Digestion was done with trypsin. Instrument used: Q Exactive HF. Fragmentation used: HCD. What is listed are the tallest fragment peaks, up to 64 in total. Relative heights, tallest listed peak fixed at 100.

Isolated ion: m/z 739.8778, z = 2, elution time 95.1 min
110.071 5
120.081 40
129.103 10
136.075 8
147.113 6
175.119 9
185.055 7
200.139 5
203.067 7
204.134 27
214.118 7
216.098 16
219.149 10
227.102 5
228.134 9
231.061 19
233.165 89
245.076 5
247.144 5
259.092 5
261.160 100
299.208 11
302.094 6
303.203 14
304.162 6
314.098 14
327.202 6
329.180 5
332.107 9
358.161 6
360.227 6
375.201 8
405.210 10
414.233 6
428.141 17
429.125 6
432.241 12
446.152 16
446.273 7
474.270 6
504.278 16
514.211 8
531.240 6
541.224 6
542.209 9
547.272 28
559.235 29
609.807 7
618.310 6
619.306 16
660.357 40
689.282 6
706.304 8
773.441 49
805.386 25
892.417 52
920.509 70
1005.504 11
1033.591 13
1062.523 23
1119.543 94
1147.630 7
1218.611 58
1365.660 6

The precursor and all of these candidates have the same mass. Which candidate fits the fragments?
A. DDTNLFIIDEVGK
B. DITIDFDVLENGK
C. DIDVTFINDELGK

Which one? A, DDTNLFIIDEVGK. How many b and y ions match? 15 for A, 2 for B and 2 for C.

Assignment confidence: probable
Peak identities:
immonium F	120.081
y1-H2O	129.103
y1	147.113
a2	203.067
y2	204.134
b2	231.061
y3	303.203
b3-H2O	314.098
TNL internal	329.180
b3	332.107
IDE internal	358.161
NLF internal	375.201
y4-H2O	414.233
b4-H2O	428.141
b4-NH3	429.125
y4	432.241
b4	446.152
a5	531.240
b5-H2O	541.224
b5-NH3	542.209
y5	547.272
b5	559.235
y6	660.357
b6-NH3	689.282
b6	706.304
y7	773.441
y8	920.509
y9	1033.591
y10	1147.630